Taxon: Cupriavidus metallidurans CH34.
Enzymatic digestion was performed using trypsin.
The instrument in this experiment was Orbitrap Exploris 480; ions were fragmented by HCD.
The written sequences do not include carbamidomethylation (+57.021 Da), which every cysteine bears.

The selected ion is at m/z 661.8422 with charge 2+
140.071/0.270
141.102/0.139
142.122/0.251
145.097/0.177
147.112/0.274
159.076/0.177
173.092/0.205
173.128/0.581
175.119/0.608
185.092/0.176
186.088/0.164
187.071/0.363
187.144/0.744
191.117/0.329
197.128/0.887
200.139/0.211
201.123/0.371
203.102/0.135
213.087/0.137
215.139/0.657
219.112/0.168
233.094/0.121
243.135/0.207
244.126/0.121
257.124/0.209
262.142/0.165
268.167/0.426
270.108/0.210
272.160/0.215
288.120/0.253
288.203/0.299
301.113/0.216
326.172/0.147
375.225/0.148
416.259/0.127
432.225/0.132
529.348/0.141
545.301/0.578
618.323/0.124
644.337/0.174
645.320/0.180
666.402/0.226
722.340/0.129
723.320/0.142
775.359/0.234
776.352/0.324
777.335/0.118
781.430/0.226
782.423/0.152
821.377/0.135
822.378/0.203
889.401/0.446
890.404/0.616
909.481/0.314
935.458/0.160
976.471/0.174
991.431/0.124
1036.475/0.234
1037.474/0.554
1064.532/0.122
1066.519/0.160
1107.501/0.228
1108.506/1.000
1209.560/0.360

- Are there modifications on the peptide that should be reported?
  No modification to report.

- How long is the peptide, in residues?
  The peptide has 11 residues.

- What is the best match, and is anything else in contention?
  {"GENLQDHLQLR": 0.99}

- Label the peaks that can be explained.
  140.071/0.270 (unassigned)
141.102/0.139 (unassigned)
142.122/0.251 (unassigned)
145.097/0.177 (unassigned)
147.112/0.274 (unassigned)
159.076/0.177 (a(2))
173.092/0.205 (unassigned)
173.128/0.581 (unassigned)
175.119/0.608 (y(1))
185.092/0.176 (unassigned)
186.088/0.164 (unassigned)
187.071/0.363 (b(2))
187.144/0.744 (unassigned)
191.117/0.329 (unassigned)
197.128/0.887 (unassigned)
200.139/0.211 (unassigned)
201.123/0.371 (unassigned)
203.102/0.135 (unassigned)
213.087/0.137 (unassigned)
215.139/0.657 (unassigned)
219.112/0.168 (unassigned)
233.094/0.121 (unassigned)
243.135/0.207 (unassigned)
244.126/0.121 (unassigned)
257.124/0.209 (unassigned)
262.142/0.165 (unassigned)
268.167/0.426 (unassigned)
270.108/0.210 (unassigned)
272.160/0.215 (unassigned)
288.120/0.253 (unassigned)
288.203/0.299 (y(2))
301.113/0.216 (b(3))
326.172/0.147 (unassigned)
375.225/0.148 (unassigned)
416.259/0.127 (y(3))
432.225/0.132 (unassigned)
529.348/0.141 (y(4))
545.301/0.578 (unassigned)
618.323/0.124 (unassigned)
644.337/0.174 (unassigned)
645.320/0.180 (unassigned)
666.402/0.226 (y(5))
722.340/0.129 (unassigned)
723.320/0.142 (unassigned)
775.359/0.234 (unassigned)
776.352/0.324 (unassigned)
777.335/0.118 (unassigned)
781.430/0.226 (y(6))
782.423/0.152 (unassigned)
821.377/0.135 (unassigned)
822.378/0.203 (unassigned)
889.401/0.446 (unassigned)
890.404/0.616 (b(8)-17)
909.481/0.314 (y(7))
935.458/0.160 (unassigned)
976.471/0.174 (unassigned)
991.431/0.124 (unassigned)
1036.475/0.234 (unassigned)
1037.474/0.554 (unassigned)
1064.532/0.122 (unassigned)
1066.519/0.160 (unassigned)
1107.501/0.228 (unassigned)
1108.506/1.000 (unassigned)
1209.560/0.360 (unassigned)

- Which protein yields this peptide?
  Choline dehydrogenase, a flavoprotein (betA2, Q1LHI3), residues 291 to 301.

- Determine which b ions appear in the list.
  b2 and b3.

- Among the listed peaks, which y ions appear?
  y1, y2, y3, y4, y5, y6 and y7.